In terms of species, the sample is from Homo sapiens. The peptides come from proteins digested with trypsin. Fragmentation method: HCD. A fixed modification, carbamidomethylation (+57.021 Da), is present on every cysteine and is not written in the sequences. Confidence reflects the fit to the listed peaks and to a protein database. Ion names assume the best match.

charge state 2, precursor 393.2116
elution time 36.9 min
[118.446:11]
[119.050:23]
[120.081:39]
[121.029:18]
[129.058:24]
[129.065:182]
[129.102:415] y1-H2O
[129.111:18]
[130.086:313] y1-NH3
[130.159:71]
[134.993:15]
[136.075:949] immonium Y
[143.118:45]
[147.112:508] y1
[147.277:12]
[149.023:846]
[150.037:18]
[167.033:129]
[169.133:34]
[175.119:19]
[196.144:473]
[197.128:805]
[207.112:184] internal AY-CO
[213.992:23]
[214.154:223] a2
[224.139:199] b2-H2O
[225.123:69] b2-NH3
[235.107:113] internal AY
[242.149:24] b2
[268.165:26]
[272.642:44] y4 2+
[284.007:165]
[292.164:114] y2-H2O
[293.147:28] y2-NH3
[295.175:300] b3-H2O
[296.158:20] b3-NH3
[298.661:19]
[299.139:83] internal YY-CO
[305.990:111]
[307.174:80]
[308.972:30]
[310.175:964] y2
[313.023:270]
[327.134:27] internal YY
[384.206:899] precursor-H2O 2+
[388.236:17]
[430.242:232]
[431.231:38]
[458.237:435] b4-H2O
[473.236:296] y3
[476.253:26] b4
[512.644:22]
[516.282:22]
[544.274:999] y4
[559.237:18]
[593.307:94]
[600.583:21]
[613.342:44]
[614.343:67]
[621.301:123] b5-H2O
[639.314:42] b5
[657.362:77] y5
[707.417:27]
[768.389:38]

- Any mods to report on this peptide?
  None.

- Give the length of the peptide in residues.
  Its length is 6 residues.

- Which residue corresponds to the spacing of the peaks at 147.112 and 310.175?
  Measured gap 163.063 versus residue mass 163.063: a match to tyrosine (Y).

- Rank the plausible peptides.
  * QIAYYK - high, 99%

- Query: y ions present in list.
  y1, y2, y3, y4 and y5.